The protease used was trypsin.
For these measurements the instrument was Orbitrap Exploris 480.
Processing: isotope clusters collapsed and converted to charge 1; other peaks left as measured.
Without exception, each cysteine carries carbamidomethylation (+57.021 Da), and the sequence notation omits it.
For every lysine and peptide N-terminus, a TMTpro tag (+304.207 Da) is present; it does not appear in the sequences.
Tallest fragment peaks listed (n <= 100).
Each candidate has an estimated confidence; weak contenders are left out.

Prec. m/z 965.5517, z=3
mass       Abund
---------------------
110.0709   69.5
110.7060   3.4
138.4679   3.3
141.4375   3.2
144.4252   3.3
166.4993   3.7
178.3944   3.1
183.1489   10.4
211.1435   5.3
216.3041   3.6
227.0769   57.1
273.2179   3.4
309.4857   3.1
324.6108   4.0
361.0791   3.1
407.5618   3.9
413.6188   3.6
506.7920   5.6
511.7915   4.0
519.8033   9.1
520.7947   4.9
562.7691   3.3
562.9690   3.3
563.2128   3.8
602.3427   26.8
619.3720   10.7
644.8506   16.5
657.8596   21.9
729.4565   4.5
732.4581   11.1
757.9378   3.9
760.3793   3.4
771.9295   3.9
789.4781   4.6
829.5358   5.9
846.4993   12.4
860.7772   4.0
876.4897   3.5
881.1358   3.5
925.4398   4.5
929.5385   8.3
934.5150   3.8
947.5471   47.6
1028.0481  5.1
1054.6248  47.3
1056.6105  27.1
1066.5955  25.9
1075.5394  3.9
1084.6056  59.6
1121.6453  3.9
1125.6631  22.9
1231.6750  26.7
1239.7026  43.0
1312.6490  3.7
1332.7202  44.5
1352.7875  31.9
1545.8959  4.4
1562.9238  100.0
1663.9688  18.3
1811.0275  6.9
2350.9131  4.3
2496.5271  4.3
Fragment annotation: 729.46 (y7), 1054.62 (y10), 1125.66 (y11), 1239.70 (y12), 1352.79 (y13), 1562.92 (y15), 1663.97 (y16), 1811.03 (y17), 619.37 (b4), 732.46 (b5), 789.48 (b6), 846.50 (b7), 947.55 (b8), 1084.61 (b9), 1231.68 (b10), 1332.72 (b11), 771.93 (b13²⁺), 1545.90 (y15-NH3), 929.54 (b8-H2O), 1066.60 (b9-H2O), 657.86 (b11-H2O²⁺), 876.49 (b15-H2O²⁺), 1056.61 (a9), 183.15 (internal-PI-CO), 211.14 (internal-PI), 110.07 (Imm-H)
Proposed peptides:
1. SLGGIGGTHFTPIINAPEVAILGLSR	firm
PTMs: only the fixed ones; Elemental formula: C125[13C]7H217N33[15N]2O37; Monoisotopic mass: 2893.6350 Da; Precursor error: -0.6 ppm; Bonds covered: 13 of 25; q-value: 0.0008; Termini: one end was not made by the enzyme; Order not fixed by the main ion series: S1-G4, P12-I13, P17-V19, A20-R26